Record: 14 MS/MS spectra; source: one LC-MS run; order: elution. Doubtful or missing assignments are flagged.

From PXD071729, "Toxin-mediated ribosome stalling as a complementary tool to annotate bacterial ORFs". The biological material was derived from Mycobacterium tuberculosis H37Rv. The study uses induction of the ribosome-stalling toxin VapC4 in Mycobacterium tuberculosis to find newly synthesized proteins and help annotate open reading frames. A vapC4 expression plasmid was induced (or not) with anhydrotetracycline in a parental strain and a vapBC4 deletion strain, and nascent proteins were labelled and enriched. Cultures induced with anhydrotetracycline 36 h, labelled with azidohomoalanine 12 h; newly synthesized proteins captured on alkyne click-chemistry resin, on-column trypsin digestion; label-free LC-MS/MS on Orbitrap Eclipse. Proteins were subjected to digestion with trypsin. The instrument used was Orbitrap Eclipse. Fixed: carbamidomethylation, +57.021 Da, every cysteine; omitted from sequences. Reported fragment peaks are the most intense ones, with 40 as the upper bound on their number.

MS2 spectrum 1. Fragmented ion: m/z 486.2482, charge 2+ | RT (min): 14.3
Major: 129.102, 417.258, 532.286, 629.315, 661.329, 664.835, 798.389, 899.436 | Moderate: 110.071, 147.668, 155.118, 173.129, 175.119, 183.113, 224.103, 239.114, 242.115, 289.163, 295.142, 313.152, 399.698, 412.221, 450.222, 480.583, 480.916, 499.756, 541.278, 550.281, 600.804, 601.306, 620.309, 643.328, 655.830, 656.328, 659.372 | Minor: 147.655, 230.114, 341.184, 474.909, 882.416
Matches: unknown
Neutral mass: 970.482 Da

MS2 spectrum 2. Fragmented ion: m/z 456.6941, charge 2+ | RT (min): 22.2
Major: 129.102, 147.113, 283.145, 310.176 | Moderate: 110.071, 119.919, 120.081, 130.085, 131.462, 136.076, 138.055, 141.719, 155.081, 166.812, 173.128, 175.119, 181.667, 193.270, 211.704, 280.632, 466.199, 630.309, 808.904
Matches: no confident match
Neutral mass: 911.374 Da

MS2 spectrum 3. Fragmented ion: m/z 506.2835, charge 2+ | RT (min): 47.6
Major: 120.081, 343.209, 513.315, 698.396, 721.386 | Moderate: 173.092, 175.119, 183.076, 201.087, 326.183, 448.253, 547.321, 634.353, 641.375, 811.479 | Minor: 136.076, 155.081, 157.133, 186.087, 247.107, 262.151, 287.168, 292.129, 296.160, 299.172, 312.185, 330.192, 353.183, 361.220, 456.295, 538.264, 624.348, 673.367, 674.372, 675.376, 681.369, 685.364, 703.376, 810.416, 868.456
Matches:
#1 EALGQGIPAR | fairly confident, 90%
Elemental formula: C43H74N14O14; Matched intensity: 49%; Neutral mass: 1010.552 Da
Fragment ions:
mz,ion
175.12,y1
343.21,y3
456.30,y4
513.32,y5
641.38,y6
698.40,y7
811.48,y8
201.09,b2
326.18,y3-17
624.35,y6-17
681.37,y7-17
183.08,b2-18
296.16,b3-18
353.18,b4-18
538.26,b6-18
173.09,a2
186.09,int(GQ)
299.17,int(LGQ)

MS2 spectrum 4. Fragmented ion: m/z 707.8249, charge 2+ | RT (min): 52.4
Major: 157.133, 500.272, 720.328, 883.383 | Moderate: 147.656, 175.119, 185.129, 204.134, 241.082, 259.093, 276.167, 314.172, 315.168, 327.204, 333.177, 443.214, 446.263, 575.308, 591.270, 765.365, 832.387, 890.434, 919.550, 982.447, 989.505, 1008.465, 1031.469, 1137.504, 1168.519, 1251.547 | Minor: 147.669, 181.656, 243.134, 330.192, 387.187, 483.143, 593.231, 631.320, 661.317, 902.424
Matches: none found
Neutral mass: 1413.635 Da

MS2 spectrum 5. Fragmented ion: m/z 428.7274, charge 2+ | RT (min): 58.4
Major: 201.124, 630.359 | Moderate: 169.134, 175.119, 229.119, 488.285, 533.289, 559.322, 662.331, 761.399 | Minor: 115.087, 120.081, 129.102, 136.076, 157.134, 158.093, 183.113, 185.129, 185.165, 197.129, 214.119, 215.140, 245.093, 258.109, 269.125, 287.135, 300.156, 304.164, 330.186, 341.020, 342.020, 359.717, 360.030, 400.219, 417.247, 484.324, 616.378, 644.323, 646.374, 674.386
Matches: no peptide assigned
Neutral mass: 855.440 Da

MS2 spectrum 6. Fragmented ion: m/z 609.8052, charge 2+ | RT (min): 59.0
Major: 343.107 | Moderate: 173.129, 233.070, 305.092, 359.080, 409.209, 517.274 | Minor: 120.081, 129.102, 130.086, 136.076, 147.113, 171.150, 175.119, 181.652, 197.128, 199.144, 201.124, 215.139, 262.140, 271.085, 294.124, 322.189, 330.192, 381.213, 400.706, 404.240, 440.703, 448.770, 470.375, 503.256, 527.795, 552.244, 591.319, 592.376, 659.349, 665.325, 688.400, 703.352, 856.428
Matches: unassigned
Neutral mass: 1217.596 Da

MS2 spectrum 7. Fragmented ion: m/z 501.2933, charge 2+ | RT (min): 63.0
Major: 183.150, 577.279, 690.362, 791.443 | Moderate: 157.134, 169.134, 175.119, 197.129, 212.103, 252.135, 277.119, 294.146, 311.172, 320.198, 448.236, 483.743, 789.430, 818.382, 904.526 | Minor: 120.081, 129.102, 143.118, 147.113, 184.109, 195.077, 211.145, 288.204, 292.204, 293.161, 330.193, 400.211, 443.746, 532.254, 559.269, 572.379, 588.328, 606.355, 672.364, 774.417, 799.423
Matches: unassigned
Neutral mass: 1000.572 Da
A peptide near this m/z would explain some peaks: NPVLECLR [z=2] - y1 175.12, b2 212.10, y2 288.20, b3 311.17, y3 448.24, y4 577.28, y5 690.36, y6 789.43

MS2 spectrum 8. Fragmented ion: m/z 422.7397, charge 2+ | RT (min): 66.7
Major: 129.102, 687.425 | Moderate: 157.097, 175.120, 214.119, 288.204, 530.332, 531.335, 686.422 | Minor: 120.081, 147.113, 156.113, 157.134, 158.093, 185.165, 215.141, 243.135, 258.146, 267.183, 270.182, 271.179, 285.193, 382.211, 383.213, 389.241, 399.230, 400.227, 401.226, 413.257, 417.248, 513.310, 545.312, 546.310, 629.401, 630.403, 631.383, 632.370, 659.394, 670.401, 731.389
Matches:
#1 IGELWAR | doubtful, 35%
#2 IPASMGLR | doubtful, 5%
More than one peptide fits the precursor and some of the fragments.
Neutral mass: 843.465 Da
Fragment ions for the leading candidate:
mz,ion
175.12,y1
545.31,y4
731.39,y6
158.09,y1-17

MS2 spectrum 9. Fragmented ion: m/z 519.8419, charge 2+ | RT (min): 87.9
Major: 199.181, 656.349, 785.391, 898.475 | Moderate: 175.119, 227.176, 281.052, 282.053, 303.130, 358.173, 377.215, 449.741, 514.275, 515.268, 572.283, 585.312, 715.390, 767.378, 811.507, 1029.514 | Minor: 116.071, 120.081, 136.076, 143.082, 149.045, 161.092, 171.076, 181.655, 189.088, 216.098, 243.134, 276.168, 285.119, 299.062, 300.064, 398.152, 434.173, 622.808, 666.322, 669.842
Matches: unknown
Neutral mass: 1037.669 Da
A peptide near this m/z would explain some peaks: ILSTGGMLEAAHTTR [z=3] - y1 175.12, b2 227.18, y2 276.17, y3 377.22, y4 514.28, y5 585.31, y6 656.35, y7 785.39, y8 898.48, y9 1029.51

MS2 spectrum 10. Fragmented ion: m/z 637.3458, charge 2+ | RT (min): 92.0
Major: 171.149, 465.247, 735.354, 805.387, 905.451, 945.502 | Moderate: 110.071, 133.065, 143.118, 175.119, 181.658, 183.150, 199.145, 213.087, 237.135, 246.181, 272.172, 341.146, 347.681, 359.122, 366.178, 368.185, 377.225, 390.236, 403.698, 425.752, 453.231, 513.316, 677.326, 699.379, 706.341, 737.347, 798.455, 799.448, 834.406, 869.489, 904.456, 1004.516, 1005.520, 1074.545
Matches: no peptide assigned
Neutral mass: 1272.677 Da
A peptide near this m/z would explain some peaks: HVEVPDQVVAVGDDAMVK [z=3] - b2 237.14, y2 246.18, b3 366.18, y3 377.23, b4 465.25, b6 677.33, b7 805.39, y8 834.41, b8 904.46

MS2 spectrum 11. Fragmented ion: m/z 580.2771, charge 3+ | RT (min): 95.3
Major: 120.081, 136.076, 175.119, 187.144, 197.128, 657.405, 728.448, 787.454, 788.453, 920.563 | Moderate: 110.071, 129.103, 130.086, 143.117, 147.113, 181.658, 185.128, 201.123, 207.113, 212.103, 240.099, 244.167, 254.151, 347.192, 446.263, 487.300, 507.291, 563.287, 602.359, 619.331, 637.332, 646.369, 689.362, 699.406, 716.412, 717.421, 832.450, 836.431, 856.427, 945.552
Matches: not identified
Neutral mass: 1737.809 Da

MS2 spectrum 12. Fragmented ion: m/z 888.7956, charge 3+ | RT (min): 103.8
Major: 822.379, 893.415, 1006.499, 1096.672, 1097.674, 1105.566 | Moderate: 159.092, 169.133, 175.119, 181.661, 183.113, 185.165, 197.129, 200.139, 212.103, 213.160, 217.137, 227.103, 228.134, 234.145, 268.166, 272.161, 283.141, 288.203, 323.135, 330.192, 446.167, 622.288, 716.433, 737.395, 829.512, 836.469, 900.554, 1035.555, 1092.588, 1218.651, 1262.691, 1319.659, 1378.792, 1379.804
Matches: no confident match
Neutral mass: 2663.365 Da

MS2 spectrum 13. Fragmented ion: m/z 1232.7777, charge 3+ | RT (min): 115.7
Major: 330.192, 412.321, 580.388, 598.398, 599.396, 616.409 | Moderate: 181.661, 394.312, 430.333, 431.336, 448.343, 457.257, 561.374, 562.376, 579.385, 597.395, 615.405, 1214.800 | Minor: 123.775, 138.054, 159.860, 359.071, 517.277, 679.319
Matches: unknown
Neutral mass: 3695.311 Da

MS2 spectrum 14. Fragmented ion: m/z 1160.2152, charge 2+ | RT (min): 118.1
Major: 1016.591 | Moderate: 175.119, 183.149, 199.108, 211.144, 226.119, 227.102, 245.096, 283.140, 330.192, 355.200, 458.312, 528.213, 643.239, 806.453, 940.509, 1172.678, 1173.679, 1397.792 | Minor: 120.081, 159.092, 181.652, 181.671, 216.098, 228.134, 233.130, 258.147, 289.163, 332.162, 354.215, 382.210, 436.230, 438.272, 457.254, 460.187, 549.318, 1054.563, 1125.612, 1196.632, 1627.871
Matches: no peptide assigned
Neutral mass: 2318.416 Da
A peptide near this m/z would explain some peaks: YCTPM(ox)SQCPILAPEWDDPQGVPISGILFGGR [z=3] - y1 175.12, y3 289.16, y4 436.23, y5 549.32, y8 806.45, y10 1016.59, y12 1172.68, y14 1397.79